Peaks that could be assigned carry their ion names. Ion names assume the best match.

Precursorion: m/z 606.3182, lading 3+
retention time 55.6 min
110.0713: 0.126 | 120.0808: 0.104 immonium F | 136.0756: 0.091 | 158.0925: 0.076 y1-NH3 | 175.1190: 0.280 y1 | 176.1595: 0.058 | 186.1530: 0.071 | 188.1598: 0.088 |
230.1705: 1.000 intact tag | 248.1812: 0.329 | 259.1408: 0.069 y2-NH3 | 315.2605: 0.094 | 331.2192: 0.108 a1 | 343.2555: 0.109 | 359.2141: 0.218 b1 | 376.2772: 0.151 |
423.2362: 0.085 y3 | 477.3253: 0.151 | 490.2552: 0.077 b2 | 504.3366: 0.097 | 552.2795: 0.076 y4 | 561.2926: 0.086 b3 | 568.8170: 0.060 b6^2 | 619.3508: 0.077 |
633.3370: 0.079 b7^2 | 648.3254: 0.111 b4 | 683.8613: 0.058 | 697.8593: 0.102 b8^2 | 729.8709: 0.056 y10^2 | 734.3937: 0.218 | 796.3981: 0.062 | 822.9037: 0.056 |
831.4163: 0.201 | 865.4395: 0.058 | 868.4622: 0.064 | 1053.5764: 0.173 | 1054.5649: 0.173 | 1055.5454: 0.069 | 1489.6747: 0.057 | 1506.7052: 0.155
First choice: (+229.16)-EMASMK(+229.16)EEFTR
Estimated confidence: near certain
Also possible: n/a
Mass error: +3.5 ppm; Matched intensity: 48%; Bond coverage: 8 of 10; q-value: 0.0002; Species: Homo sapiens; Observed mass: 1815.933 Da

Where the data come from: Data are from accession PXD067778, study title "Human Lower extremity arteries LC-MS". The material is from Homo sapiens. Recorded for this sample: material: lower extremity artery. Proteins were digested with trypsin. Tandem mass spectra were obtained on TripleTOF 5600 by means of HCD fragmentation.